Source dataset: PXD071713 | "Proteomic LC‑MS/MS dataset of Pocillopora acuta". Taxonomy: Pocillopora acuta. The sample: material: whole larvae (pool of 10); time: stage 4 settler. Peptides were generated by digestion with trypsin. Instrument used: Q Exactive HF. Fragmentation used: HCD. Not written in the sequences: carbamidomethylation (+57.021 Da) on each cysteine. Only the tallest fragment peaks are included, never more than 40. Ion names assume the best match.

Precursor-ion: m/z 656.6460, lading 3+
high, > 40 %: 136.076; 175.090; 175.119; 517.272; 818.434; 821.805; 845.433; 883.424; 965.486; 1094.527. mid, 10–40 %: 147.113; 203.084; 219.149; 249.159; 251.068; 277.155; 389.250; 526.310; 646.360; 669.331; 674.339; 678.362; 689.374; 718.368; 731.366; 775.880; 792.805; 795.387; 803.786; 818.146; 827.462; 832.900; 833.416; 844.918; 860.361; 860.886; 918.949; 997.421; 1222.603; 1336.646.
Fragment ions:
y1 +R	175.119
y3 +TI	389.250
y4 +H	526.310
y5 +Y	689.374
y7 +FE	965.486
y8 +E	1094.527
y9 +K	1222.603
y10 +N	1336.646
y11++ +V	718.368
y12++ +D	775.880
y13++ +N	832.900
y14++ +T	883.424
y15++ +A	918.949
b2 +MA	203.084
a2	175.090
imm Y	136.076
Candidates, best first: {"MATNDVNKEFEYHTIR": 0.99}
Modifications: none
Formula: C85H130N24O28S
Precursor error: -2.3 ppm
Bonds covered: 13 of 15